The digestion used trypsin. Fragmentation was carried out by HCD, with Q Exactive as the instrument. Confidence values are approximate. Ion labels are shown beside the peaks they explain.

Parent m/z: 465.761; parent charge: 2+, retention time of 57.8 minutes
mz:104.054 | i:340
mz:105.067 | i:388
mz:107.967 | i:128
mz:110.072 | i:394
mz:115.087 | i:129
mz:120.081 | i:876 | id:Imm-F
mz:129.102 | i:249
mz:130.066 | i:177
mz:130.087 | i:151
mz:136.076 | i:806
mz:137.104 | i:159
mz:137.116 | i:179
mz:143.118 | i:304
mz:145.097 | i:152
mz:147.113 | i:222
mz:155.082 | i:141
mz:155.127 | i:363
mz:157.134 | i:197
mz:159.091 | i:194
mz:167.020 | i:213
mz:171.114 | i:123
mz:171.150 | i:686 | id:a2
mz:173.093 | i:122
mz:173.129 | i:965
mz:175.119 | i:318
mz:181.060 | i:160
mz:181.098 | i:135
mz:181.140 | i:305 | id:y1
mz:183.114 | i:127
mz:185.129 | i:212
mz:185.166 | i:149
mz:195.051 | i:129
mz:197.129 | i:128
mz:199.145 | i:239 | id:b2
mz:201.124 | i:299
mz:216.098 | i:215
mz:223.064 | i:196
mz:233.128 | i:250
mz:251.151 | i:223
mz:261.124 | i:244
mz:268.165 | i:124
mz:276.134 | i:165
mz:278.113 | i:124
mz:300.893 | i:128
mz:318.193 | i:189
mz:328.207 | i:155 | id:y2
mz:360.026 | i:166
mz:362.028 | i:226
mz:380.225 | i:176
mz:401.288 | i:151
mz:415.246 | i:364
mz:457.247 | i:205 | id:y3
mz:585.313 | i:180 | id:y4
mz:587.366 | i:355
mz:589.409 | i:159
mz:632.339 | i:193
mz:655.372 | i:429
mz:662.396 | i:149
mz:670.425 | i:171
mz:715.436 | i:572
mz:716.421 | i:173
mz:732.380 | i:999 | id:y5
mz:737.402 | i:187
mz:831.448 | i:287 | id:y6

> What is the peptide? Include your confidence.
VVFQEFR[+6.0201]
Certainty: secure

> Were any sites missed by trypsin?
The peptide contains none.

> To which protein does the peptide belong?
Myosin-9 (MYH9, P35579), residues 712 to 718.

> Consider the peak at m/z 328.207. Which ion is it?
m/z 328.207 is due to y2, that is, the last 2 residues (FR), charge 1+.